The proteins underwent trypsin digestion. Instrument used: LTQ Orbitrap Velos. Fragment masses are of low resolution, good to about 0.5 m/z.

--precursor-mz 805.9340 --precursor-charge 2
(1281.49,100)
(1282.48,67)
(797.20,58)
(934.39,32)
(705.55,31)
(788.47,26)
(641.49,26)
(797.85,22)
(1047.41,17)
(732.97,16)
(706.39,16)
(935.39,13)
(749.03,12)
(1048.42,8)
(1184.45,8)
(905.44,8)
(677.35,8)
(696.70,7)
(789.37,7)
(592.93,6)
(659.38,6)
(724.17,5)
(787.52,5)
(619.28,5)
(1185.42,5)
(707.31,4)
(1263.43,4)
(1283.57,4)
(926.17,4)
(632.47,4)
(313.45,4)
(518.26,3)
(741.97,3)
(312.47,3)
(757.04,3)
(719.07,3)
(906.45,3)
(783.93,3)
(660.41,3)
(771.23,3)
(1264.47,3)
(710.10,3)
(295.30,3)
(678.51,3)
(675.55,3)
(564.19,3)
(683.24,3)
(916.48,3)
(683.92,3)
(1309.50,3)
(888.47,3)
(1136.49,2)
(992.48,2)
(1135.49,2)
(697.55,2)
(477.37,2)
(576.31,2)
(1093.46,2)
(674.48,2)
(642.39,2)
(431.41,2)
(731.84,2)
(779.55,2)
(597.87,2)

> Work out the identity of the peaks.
[(518.26, "y5"), (619.28, "y6 +T"), (934.39, "y9 +EVS"), (1047.41, "y10 +I"), (1184.45, "y11 +H"), (1281.49, "y12 +P"), (641.49, "y12++"), (705.55, "y13++ +K"), (749.03, "y14++ +S"), (564.19, "b5"), (677.35, "b6 +I"), (905.44, "b8 +EV"), (992.48, "b9 +S"), (1093.46, "b10 +T"), (732.97, "b14++"), (916.48, "y9-H2O"), (659.38, "b6-H2O"), (888.47, "b8-NH3"), (788.47, "b7-H2O or y8-NH3"), (797.20, "precursor-H2O++"), (797.85, "precursor-NH3++"), (678.51, "b6 iso1"), (906.45, "b8 iso1"), (935.39, "y9 iso1"), (1048.42, "y10 iso1"), (1185.42, "y11 iso1"), (1282.48, "y12 iso1")]

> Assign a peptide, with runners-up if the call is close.
NSKPHIEVSTSQGVK
How sure: probable, 90%